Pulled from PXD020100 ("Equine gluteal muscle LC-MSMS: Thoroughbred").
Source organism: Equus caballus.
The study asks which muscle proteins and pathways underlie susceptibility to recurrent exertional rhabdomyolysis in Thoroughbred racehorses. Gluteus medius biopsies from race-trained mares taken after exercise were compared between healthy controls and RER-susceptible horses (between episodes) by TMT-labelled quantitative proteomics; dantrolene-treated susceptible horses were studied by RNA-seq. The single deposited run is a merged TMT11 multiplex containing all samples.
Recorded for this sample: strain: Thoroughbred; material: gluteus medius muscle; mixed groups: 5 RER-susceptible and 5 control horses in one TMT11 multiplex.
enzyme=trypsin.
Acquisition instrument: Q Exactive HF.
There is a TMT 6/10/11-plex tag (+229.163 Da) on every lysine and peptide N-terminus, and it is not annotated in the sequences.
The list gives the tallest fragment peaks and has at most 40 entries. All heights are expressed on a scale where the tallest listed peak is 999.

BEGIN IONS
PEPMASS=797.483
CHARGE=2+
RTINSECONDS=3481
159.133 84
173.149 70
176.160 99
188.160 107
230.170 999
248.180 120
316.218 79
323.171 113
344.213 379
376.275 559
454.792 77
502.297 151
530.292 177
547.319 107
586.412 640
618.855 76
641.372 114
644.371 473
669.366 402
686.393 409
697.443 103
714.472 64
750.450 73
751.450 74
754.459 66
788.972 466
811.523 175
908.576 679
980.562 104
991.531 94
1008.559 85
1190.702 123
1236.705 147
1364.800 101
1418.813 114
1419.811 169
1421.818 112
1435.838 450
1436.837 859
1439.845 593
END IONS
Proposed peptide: NWRPPQPLK
Confidence: 0.99
Elemental formula: C69[13C]8H122N18[15N]2O16 | Theoretical neutral mass: 1592.9557 Da | Matched intensity: 58% | Cleavages seen: 7 of 8 | Observed mass: 1592.951 Da | Stretches of unproven order: P7-L8
Fragment ions: 376.275: y1 +K, 586.412: y3 +PL, 714.472: y4 +Q, 811.523: y5 +P, 908.576: y6 +P, 454.792: y6²⁺, 344.213: b1 +N, 530.292: b2 +W, 686.393: b3 +R, 1008.559: b6 +PPQ, 697.443: y4-NH3, 669.366: b3-NH3, 991.531: b6-NH3, 316.218: a1, 502.297: a2, 980.562: a6, 788.972: precursor-NH3²⁺, 323.171: internal PPQ, 230.170: whole tag